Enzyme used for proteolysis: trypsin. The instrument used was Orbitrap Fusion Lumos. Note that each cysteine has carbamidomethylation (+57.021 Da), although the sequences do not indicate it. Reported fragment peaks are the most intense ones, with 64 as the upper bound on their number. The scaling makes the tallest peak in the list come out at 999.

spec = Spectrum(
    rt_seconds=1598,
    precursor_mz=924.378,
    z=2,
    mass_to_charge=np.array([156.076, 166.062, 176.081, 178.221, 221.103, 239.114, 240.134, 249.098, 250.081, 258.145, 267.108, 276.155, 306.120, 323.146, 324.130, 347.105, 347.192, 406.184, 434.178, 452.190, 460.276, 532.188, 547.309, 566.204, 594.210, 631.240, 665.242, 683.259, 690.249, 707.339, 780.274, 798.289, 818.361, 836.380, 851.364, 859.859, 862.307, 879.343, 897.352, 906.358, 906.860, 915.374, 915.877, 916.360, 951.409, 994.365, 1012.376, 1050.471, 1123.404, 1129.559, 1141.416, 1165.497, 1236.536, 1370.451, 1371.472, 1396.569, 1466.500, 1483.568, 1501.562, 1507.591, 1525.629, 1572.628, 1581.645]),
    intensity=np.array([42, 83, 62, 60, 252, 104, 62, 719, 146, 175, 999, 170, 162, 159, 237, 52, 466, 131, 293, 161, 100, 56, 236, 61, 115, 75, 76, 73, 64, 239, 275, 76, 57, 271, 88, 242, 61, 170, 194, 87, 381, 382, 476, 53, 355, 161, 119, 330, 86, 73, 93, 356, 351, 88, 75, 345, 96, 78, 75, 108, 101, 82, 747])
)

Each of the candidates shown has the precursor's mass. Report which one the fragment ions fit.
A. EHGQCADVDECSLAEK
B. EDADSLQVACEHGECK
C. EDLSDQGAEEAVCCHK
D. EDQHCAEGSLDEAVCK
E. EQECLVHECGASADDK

It is A, EHGQCADVDECSLAEK. Matching b and y ions: 22 for A, 1 for B, 1 for C, 1 for D and 1 for E.

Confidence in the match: confident
Explained peaks: a2 at 239.11; b2-H2O at 249.10; y2-H2O at 258.15; b2 at 267.11; y2 at 276.16; b3-H2O at 306.12; internal HGQ at 323.15; b3 at 324.13; y3 at 347.19; b4-H2O at 434.18; b4 at 452.19; y4 at 460.28; y5 at 547.31; b5-H2O at 594.21; b6-H2O at 665.24; b6 at 683.26; y6 at 707.34; b7-H2O at 780.27; b7 at 798.29; y7-H2O at 818.36; y7 at 836.38; y15++ at 859.86; b8-H2O at 879.34; b8 at 897.35; precursor-H2O++ at 915.37; precursor-NH3++ at 915.88; y8 at 951.41; b9-H2O at 994.37; b9 at 1012.38; y9 at 1050.47; b10-H2O at 1123.40; b10 at 1141.42; y10 at 1165.50; y11 at 1236.54; b12-NH3 at 1371.47; y12 at 1396.57; b13-H2O at 1483.57; b13 at 1501.56; y13-NH3 at 1507.59; y14 at 1581.65